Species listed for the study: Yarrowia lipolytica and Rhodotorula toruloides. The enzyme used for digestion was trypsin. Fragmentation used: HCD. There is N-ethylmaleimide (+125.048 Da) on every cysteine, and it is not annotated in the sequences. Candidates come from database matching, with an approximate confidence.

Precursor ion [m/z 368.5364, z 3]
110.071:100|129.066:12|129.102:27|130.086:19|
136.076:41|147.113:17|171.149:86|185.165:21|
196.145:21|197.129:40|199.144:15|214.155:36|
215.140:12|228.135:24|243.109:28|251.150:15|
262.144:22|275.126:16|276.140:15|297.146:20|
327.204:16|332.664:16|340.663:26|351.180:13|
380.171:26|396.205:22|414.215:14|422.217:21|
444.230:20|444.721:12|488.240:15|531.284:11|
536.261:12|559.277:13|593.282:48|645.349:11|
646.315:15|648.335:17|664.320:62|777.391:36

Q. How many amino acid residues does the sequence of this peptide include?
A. Peptide length = 11 residues.

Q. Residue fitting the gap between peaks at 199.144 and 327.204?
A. Subtraction gives 128.060, which matches the residue mass of glutamine (Q) (128.059).

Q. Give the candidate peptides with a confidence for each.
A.
1. VVQIAGGVHHS, probability 99%

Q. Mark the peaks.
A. H immonium at 110.071; internal AG at 129.066; a2 at 171.149; b2 at 199.144; internal VQ at 228.135; y2 at 243.109; internal HH at 275.126; y6^2 at 297.146; b3 at 327.204; y7^2 at 332.664; internal GGVH at 351.180; y3 at 380.171; y9-H2O^2 at 444.230; y9-NH3^2 at 444.721; y5 at 536.261; y6 at 593.282; y7-H2O at 646.315; y7 at 664.320

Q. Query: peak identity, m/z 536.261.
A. The ion y5 accounts for m/z 536.261: the last 5 residues (GVHHS), charge 1+.

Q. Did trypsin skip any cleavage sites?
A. None present.

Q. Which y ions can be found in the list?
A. y2, y3, y5, y6 and y7.